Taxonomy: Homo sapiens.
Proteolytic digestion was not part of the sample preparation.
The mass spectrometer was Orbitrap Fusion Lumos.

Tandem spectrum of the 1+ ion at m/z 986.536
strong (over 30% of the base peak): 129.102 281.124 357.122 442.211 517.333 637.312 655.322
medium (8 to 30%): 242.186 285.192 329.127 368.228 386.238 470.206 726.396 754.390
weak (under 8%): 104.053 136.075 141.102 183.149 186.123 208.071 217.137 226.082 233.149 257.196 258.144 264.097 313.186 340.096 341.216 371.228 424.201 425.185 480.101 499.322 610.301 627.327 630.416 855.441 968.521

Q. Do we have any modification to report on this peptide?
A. Yes. On the peptide: cyclisation to pyroglutamate on the N-terminus.

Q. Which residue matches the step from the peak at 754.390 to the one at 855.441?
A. Subtraction gives 101.051, which matches the residue mass of threonine (T) (101.048).

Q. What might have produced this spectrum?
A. [Gln->pyro-Glu]-QNMIKGVTL
Confidence: 99%

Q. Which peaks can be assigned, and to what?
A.
104.053	M immonium
186.123	KG internal
226.082	b2
233.149	y2
242.186	IK internal
258.144	GVT internal
285.192	KGV internal
329.127	a3
357.122	b3
371.228	y4-H2O
386.238	KGVT internal
442.211	a4
470.206	b4
499.322	y5-H2O
517.333	y5
627.327	a6
630.416	y6
637.312	b6-H2O
655.322	b6
726.396	a7
754.390	b7
855.441	b8
968.521	p-H2O

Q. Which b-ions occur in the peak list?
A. b2, b3, b4, b6, b7 and b8.

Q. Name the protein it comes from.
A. Large ribosomal subunit protein uL6 (RPL9, P32969), residues 78 to 86.

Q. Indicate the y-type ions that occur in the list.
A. y2, y5 and y6.